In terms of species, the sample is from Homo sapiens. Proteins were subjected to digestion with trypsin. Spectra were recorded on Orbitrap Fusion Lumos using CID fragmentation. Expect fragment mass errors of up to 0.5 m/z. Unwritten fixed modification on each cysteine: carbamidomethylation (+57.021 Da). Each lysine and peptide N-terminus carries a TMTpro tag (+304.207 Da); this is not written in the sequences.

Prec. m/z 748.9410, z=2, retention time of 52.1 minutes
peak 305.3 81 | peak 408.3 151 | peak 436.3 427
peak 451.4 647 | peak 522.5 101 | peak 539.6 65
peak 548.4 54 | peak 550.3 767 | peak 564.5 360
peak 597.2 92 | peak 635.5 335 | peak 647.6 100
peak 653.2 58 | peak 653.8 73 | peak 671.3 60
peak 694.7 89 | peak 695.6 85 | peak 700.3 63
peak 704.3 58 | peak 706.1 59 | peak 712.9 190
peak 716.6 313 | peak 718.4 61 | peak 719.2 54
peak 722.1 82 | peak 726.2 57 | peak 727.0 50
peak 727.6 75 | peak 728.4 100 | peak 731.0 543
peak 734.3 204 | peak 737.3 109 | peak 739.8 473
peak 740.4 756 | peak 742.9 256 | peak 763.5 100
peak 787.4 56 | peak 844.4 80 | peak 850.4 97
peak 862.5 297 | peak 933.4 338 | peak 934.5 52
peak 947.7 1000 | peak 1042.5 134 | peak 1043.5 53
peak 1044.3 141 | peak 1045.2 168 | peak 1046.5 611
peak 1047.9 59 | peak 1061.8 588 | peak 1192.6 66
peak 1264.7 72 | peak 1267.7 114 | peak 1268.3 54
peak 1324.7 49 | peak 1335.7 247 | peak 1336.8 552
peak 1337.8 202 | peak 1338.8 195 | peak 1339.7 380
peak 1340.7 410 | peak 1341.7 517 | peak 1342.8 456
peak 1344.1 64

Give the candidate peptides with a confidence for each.
- MNPSQALK, confident

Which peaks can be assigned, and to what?
451.4 -> y1+, 564.5 -> y2+, 635.5 -> y3+, 763.5 -> y4+, 947.7 -> y6+, 1061.8 -> y7+, 436.3 -> b1+, 550.3 -> b2+, 647.6 -> b3+, 734.3 -> b4+, 862.5 -> b5+, 1046.5 -> b7+, 844.4 -> b5-H2O+, 408.3 -> a1+, 522.5 -> a2+ or y7-H2O++, 740.4 -> precursor-H2O++